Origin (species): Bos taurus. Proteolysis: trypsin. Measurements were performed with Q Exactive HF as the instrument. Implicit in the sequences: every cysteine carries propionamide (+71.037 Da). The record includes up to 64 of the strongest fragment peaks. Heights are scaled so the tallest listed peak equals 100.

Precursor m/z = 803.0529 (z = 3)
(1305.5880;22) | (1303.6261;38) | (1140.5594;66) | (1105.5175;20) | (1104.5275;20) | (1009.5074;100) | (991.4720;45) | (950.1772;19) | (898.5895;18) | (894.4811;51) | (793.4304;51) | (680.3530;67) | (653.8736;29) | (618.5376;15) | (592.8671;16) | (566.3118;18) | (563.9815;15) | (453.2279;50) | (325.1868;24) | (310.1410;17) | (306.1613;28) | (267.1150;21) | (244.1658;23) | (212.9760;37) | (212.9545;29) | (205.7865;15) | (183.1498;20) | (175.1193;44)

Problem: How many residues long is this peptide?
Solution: Peptide length = 20 residues.

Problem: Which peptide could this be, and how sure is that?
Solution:
#1 YDPINSMLGIYMDTLNIFMR: 99%

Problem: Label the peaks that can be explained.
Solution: 175.1193: y1, 306.1613: y2, 325.1868: int(PIN), 453.2279: y3, 566.3118: y4, 680.3530: y5, 793.4304: y6, 894.4811: y7, 991.4720: b9, 1009.5074: y8, 1104.5275: b10, 1140.5594: y9, 1303.6261: y10

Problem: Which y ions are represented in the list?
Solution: y1, y2, y3, y4, y5, y6, y7, y8, y9 and y10.

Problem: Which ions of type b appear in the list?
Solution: b9 and b10.

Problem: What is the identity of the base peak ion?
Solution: Peak at m/z 1009.5074, assigned y8: the last 8 residues (DTLNIFMR), charge 1+.